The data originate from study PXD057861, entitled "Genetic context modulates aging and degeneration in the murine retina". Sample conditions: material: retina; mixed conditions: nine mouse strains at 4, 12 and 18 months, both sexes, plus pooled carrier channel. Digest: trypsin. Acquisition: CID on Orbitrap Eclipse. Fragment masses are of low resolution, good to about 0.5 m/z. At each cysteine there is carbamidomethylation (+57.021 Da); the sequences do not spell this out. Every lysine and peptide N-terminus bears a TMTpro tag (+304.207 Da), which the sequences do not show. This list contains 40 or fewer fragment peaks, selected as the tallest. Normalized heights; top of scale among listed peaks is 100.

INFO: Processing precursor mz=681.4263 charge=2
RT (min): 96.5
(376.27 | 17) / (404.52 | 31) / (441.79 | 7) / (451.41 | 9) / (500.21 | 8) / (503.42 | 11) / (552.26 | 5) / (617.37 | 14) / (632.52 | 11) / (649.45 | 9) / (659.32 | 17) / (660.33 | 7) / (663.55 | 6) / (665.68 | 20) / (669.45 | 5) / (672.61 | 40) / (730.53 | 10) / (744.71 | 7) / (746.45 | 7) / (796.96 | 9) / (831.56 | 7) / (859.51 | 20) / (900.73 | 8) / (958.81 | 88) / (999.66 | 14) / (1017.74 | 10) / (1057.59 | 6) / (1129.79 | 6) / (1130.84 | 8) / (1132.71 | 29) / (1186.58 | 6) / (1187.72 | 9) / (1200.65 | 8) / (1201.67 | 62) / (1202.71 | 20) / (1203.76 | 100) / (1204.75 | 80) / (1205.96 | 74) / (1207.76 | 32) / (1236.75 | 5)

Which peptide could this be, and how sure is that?
VVNITSVLGR (0.99)

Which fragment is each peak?
376.27	a1
404.52	b1
503.42	b2
617.37	b3
632.52	y6
672.61	prec-H2O(2+)
730.53	b4
831.56	b5
859.51	y8
900.73	b6-H2O
958.81	y9
999.66	b7-H2O
1017.74	b7
1130.84	b8
1187.72	b9

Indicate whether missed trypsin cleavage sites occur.
No.

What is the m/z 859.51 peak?
The identity of the m/z 859.51 peak is y8: the last 8 residues (NITSVLGR), charge 1+.

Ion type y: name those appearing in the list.
y6, y8 and y9.

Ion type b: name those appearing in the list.
b1, b2, b3, b4, b5, b7, b8 and b9.